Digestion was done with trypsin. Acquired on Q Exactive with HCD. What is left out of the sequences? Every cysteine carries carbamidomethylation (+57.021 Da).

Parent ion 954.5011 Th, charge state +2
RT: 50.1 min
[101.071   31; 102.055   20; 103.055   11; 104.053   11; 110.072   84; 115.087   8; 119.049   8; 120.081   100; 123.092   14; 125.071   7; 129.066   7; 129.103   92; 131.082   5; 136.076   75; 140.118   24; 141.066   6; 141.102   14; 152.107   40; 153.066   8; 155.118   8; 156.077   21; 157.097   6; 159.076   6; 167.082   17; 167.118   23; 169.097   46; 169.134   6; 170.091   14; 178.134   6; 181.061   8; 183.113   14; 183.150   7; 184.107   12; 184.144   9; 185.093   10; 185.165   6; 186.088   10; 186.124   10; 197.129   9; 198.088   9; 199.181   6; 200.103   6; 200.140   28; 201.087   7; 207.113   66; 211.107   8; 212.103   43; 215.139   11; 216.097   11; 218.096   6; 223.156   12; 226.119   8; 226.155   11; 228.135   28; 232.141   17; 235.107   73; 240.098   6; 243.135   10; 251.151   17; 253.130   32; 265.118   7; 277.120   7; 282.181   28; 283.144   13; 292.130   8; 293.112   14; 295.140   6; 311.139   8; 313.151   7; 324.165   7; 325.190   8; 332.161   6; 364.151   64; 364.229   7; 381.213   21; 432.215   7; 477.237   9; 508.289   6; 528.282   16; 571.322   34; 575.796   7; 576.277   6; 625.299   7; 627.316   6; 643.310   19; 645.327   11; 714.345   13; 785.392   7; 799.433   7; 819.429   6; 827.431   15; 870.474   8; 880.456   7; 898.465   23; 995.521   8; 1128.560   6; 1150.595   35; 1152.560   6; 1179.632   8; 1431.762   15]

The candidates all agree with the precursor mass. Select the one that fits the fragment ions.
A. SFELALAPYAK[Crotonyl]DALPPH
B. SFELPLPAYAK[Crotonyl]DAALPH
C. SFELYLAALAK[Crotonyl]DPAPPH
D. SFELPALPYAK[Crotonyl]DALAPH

Pick D, SFELPALPYAK[Crotonyl]DALAPH. Matched b and y ions by option: 6 for A, 8 for B, 6 for C and 12 for D.

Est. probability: 0.90
Annotated peaks:
imm E 102.055
imm H 110.072
imm F 120.081
imm Y 136.076
y1 156.077
a2 207.113
b2 235.107
y2 253.130
internal LPA 282.181
y3 324.165
internal PYA 332.161
b3 364.151
b4 477.237
y5 508.289
internal PYAK[Crotonyl] 528.282
y10(2+) 575.796
b6-H2O 627.316
internal PYAK[Crotonyl]D 643.310
b6 645.327
internal PYAK[Crotonyl]DA 714.345
y7 819.429
y10 1150.595
y13 1431.762